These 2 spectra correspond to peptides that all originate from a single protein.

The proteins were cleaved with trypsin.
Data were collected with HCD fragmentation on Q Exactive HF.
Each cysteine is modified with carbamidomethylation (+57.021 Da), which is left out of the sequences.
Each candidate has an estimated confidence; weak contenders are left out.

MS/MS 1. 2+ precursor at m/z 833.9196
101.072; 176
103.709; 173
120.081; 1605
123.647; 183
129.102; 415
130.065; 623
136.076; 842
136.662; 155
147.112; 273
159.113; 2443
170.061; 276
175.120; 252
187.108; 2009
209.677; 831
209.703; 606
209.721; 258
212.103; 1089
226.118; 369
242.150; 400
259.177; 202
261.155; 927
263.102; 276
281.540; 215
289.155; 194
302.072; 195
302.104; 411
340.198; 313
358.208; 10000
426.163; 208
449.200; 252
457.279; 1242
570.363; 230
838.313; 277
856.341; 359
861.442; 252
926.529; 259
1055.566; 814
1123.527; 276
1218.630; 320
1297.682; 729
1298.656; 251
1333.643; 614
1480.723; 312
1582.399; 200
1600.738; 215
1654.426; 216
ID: SVFDYEDIQLVPNK [99%]
Marked peaks: {"imm. Q": 101.072, "imm. F": 120.081, "y1-H2O": 129.102, "imm. Y": 136.076, "y1": 147.112, "a2": 159.113, "b2": 187.108, "internal-PN": 212.103, "internal-IQ": 242.150, "y2": 261.155, "internal-FD": 263.102, "y3-H2O": 340.198, "y3": 358.208, "internal-FDY": 426.163, "b4": 449.200, "y4": 457.279, "y5": 570.363, "b7-H2O": 838.313, "b7": 856.341, "y8": 926.529, "y9": 1055.566, "y10": 1218.630, "y11": 1333.643, "y12": 1480.723}

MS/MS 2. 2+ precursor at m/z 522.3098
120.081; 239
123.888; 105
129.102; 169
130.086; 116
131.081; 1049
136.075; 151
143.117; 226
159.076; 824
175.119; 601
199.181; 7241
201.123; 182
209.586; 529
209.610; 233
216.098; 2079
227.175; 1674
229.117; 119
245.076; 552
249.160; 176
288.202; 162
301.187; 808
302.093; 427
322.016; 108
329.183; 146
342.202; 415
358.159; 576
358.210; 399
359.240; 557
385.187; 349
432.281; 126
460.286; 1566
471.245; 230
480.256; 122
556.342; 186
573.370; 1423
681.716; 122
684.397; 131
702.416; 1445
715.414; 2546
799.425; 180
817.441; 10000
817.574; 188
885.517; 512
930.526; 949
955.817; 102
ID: LIDELTALR [99%]
Marked peaks: {"y1": 175.119, "a2": 199.181, "internal-ID-CO": 201.123, "b2": 227.175, "internal-ID": 229.117, "internal-DE": 245.076, "y2": 288.202, "b3": 342.202, "internal-IDE": 358.159, "y3": 359.240, "y4": 460.286, "b4": 471.245, "y5-NH3": 556.342, "y5": 573.370, "y6-H2O": 684.397, "y6": 702.416, "y7-H2O": 799.425, "y7": 817.441, "y8": 930.526}

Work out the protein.
GMP reductase (guaC, A0A3Q8CLI5, Liquorilactobacillus hordei).

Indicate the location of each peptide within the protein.
SVFDYEDIQLVPNK (2-15), LIDELTALR (100-108).

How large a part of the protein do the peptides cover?
Covered: 23 of 325 residues = 7%.